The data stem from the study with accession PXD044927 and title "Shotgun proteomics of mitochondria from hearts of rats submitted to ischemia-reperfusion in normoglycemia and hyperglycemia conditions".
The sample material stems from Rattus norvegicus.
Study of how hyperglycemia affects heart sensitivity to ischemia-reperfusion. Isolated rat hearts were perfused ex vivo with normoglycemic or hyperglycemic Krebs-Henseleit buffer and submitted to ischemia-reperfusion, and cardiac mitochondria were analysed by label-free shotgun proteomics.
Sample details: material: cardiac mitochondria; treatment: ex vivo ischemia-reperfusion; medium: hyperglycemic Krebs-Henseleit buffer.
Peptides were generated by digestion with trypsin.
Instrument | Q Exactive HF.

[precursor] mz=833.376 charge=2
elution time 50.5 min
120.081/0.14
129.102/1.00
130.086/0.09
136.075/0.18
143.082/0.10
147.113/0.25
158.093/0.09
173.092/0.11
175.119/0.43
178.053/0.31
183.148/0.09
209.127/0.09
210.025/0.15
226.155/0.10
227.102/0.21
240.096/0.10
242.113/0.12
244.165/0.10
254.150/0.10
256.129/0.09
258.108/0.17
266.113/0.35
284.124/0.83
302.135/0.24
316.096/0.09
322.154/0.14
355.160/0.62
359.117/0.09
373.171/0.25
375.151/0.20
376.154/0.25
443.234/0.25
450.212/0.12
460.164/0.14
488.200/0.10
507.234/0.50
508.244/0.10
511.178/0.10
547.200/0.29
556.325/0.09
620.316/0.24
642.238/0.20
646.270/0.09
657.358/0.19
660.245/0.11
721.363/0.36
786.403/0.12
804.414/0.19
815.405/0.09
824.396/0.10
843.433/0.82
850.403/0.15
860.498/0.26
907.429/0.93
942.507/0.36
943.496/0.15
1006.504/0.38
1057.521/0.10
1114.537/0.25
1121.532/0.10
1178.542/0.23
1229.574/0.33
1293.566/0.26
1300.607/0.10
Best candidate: [Acetyl]-ASTADGDVGETLGQM[Oxidation]R, probability 0.99
Elemental formula: C65H108N20O29S
Monoisotopic mass: 1664.7312 Da
Intensity explained: 56%
Species: Rattus norvegicus
Precursor neutral mass: 1664.737 Da
Order taken from the database: A1-T3
Identified fragments: {"158.093": "y1-NH3", "173.092": "a2", "175.119": "y1", "284.124": "b3-H2O", "302.135": "b3", "322.154": "y2", "355.160": "b4-H2O", "359.117": "int ADGD", "373.171": "b4", "375.151": "int STAD", "443.234": "y4-CH4SO", "450.212": "y3", "488.200": "b5", "507.234": "y4", "620.316": "y5", "642.238": "b7-H2O", "660.245": "b7", "721.363": "y6", "843.433": "y8-CH4SO", "850.403": "y7", "907.429": "y8", "1006.504": "y9", "1057.521": "y10-CH4SO", "1121.532": "y10", "1178.542": "y11", "1229.574": "y12-CH4SO", "1293.566": "y12", "1300.607": "y13-CH4SO"}